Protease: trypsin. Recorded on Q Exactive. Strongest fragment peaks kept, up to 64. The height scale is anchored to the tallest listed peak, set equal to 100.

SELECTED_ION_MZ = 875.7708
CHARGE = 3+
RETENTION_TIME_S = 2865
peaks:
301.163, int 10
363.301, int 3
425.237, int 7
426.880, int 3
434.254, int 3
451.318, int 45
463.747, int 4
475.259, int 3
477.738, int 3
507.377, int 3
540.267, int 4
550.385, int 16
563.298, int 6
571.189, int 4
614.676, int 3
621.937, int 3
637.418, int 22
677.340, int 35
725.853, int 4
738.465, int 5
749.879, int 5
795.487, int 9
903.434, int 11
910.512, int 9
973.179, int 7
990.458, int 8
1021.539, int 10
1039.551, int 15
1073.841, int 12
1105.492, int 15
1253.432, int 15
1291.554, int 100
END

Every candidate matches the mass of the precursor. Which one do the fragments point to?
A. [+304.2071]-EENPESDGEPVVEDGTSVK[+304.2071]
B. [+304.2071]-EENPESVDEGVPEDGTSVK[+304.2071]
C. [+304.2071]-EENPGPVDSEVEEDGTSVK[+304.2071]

Answer: A ([+304.2071]-EENPESDGEPVVEDGTSVK[+304.2071]). Matched b and y ions: 14 for A, 12 for B and 10 for C.

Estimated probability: 0.99
Assigned peaks: [(425.237, "internal-EPVV"), (434.254, "b1"), (451.318, "y1"), (540.267, "internal-PVVED"), (550.385, "y2"), (563.298, "b2"), (637.418, "y3"), (677.340, "b3"), (738.465, "y4"), (795.487, "y5"), (903.434, "b5"), (910.512, "y6"), (990.458, "b6"), (1021.539, "y7-18"), (1039.551, "y7"), (1105.492, "b7"), (1291.554, "b9")]